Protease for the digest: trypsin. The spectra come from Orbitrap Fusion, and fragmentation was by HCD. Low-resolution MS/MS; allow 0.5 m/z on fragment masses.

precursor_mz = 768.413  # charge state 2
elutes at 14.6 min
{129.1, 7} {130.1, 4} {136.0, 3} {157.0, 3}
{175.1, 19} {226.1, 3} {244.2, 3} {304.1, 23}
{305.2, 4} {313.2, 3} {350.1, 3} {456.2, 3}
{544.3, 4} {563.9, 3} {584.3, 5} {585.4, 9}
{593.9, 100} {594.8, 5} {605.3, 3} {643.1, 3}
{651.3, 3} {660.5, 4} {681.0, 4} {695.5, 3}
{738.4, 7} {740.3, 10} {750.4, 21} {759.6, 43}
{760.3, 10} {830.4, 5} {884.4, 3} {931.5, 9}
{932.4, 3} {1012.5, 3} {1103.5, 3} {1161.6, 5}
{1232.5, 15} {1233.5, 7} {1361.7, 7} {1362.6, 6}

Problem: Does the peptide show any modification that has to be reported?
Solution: No modifications to list.

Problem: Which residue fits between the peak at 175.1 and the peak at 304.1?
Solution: A difference of 129.0 is observed; it matches glutamate (E), residue mass 129.0.

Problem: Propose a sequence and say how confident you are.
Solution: {"FSDVRTGLKVEER": "very strong"}

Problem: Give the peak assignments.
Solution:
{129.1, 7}[unknown] {130.1, 4}[unknown] {136.0, 3}[unknown] {157.0, 3}[y1-H2O]
{175.1, 19}[y1] {226.1, 3}[unknown] {244.2, 3}[unknown] {304.1, 23}[y2]
{305.2, 4}[unknown] {313.2, 3}[unknown] {350.1, 3}[b3] {456.2, 3}[unknown]
{544.3, 4}[y9++] {563.9, 3}[unknown] {584.3, 5}[unknown] {585.4, 9}[unknown]
{593.9, 100}[y10++] {594.8, 5}[unknown] {605.3, 3}[b5] {643.1, 3}[unknown]
{651.3, 3}[y11++] {660.5, 4}[y5] {681.0, 4}[unknown] {695.5, 3}[unknown]
{738.4, 7}[unknown] {740.3, 10}[unknown] {750.4, 21}[unknown] {759.6, 43}[prec-H2O++]
{760.3, 10}[prec-NH3++] {830.4, 5}[y7] {884.4, 3}[unknown] {931.5, 9}[y8]
{932.4, 3}[y8 iso1] {1012.5, 3}[unknown] {1103.5, 3}[b10] {1161.6, 5}[unknown]
{1232.5, 15}[b11] {1233.5, 7}[b11 iso1] {1361.7, 7}[b12] {1362.6, 6}[b12 iso1]

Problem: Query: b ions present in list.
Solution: b3, b5, b10, b11 and b12.

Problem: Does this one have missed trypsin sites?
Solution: n = 2; after R5 and K9.

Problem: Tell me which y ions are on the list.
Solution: y1, y2, y5, y7, y8, y9, y10 and y11.